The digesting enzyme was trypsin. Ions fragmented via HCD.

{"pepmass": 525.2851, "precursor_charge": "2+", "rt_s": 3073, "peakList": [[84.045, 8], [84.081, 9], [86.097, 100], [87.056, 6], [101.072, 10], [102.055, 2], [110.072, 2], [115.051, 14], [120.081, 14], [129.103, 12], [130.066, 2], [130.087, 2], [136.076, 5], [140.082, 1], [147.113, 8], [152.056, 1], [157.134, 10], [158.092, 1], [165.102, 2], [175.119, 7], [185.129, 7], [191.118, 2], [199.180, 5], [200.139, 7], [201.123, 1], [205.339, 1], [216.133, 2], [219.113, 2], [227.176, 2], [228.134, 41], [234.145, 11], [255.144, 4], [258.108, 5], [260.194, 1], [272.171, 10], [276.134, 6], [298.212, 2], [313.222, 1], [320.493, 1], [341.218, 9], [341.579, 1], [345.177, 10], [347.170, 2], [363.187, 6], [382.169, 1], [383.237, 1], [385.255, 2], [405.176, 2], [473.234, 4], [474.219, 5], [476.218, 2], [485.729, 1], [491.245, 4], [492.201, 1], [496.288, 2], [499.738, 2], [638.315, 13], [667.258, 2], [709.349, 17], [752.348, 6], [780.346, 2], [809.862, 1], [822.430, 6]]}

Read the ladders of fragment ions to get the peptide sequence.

For precursor m/z 525.2851 and charge 2+: neutral mass 1048.556 Da.

y series read C-terminus first; origin at water plus a proton (19.018):
y1 147.113: +128.095 = K
y2 234.145: +87.032 = S
y3 363.187: +129.042 = E
y4 491.245: +128.058 = Q
y5 638.315: +147.070 = F
y6 709.349: +71.034 = A
y7 822.430: +113.081 = L/I
Last y ion to MH+: 227.13 = maybe A + R, or L/I + N, or Q + V; order not shown

b-ion ladder, read starting at the N-terminus, from a single proton (1.007):
b? 115.051: +114.044 = maybe N, or G + G
b? 228.134: +113.083 = L/I
b? 341.218: +113.084 = L/I

Reading, N- to C-terminus: [114.044 Da]LLAFQESK (unresolved stretches are given as masses). Any L could be I.

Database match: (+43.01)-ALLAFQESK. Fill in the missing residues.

- (+43.01)-A: calculated 114.043, observed 114.044
The peptide's calculated mass is 1048.555 Da.

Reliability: very strong, 99%
Fragment annotation: {"immonium E-H2O": 84.045, "immonium K-NH3": 84.081, "immonium L/I": 86.097, "a1": 87.056, "immonium Q": 101.072, "immonium E": 102.055, "b1": 115.051, "immonium F": 120.081, "y1-H2O": 129.103, "y1-NH3": 130.087, "y1": 147.113, "internal LA-CO": 157.134, "internal LA": 185.129, "internal AF-CO": 191.118, "internal LL-CO": 199.180, "a2": 200.139, "y2-H2O": 216.133, "internal AF": 219.113, "internal LL": 227.176, "b2": 228.134, "y2": 234.145, "internal QE": 258.108, "internal FQ": 276.134, "internal LLA": 298.212, "a3": 313.222, "b3": 341.218, "y3-H2O": 345.177, "internal AFQ": 347.170, "y3": 363.187, "internal FQE": 405.176, "y4-H2O": 473.234, "y4-NH3": 474.219, "y4": 491.245, "y5": 638.315, "y6": 709.349, "y7": 822.430}